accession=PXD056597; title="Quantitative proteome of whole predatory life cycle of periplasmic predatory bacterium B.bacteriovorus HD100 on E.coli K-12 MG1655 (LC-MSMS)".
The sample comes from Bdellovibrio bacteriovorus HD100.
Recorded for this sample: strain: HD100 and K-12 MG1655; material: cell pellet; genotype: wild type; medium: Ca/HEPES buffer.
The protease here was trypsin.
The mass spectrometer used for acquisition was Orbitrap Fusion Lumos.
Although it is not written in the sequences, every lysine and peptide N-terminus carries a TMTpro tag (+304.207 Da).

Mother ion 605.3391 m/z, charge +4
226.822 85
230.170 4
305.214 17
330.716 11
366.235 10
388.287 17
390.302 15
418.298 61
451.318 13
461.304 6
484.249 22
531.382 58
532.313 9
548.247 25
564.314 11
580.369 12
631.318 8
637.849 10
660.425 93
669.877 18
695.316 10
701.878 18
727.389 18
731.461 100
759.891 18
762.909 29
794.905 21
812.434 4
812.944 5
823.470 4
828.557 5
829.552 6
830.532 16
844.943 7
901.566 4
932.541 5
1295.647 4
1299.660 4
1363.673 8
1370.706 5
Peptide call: IIEAVADQFKFPM(ox)ER
Certainty: 99%
Other possibilities: none
Explained intensity: 69%; Cleavages seen: 11 of 14; Protein: Beta-ketoacyl-[acyl-carrier-protein] synthase III (fabH, A0A150WE27); Position in protein: 264-278; Order taken from the database: P12-R15
Fragment assignments: y_4+ 548.247 | y_5+ 695.316 | y_6++ 564.314 | y_7++ 637.849 | y_8++ 701.878 | y_10++ 794.905 | b_1+ 418.298 | b_2+ 531.382 | b_3+ 660.425 | b_4+ 731.461 | b_5+ 830.532 | b_6+ 901.566 | y_4-CH4SO+ 484.249 | y_5-CH4SO+ 631.318 | y_6-CH4SO++ 532.313 | y_8-CH4SO++ 669.877 | y_10-CH4SO++ 762.909 | a_1+ 390.302 | tag ion 305.214